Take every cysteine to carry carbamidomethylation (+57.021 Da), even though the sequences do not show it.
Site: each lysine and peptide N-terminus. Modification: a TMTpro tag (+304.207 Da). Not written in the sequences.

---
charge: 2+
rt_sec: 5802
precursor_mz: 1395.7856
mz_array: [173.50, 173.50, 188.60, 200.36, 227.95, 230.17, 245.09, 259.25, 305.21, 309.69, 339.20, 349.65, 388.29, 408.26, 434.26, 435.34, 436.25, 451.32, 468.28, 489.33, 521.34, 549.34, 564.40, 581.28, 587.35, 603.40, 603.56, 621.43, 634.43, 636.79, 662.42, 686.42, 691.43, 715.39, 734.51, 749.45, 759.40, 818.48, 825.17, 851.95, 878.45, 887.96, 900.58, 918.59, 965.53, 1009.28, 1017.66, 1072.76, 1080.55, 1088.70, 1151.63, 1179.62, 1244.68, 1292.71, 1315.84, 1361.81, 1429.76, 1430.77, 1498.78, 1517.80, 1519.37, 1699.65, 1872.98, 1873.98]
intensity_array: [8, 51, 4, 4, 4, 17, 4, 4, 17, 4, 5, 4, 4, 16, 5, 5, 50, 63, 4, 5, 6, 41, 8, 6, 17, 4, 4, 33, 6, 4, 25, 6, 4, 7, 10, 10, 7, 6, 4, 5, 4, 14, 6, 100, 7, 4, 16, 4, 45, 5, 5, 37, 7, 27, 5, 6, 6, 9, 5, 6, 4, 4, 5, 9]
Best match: MLISSEDVLHSWAVPSLGLK
Confidence: secure
Modified residues: only the fixed ones
Matched intensity: 72%
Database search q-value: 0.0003
Protein's organism: Rattus norvegicus
Neutral mass: 2789.557 Da
Residues whose order the peaks leave open: S5-E6, S11-W12, P15-S16
Fragment matches: 918.59 y6, 451.32 y1, 436.25 b1, 1080.55 b7, 549.34 b2, 1179.62 b8, 621.43 y3, 1292.71 b9, 662.42 b3, 305.21 intact tag, 408.26 a1, 1017.66 y7, 734.51 y4, 749.45 b4, 1873.98 b14 isotope, 1430.77 b10 isotope, 564.40 y2, 965.53 b6, 715.39 b10++, 818.48 b5-H2O, 1361.81 y10, 900.58 y6-H2O, 521.34 a2, 634.43 a3, 1429.76 b10, 851.95 b12++, 1088.70 y8, 1498.78 b11-H2O, 1151.63 a8, 1872.98 b14, 468.28 internal PSLGL, 878.45 b13-H2O++

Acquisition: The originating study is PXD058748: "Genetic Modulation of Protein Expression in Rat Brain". The sample was taken from Rattus norvegicus. Recorded for this sample: material: whole brain. The protease here was trypsin. The fragmentation method was HCD, and the measurements were made on Orbitrap Fusion.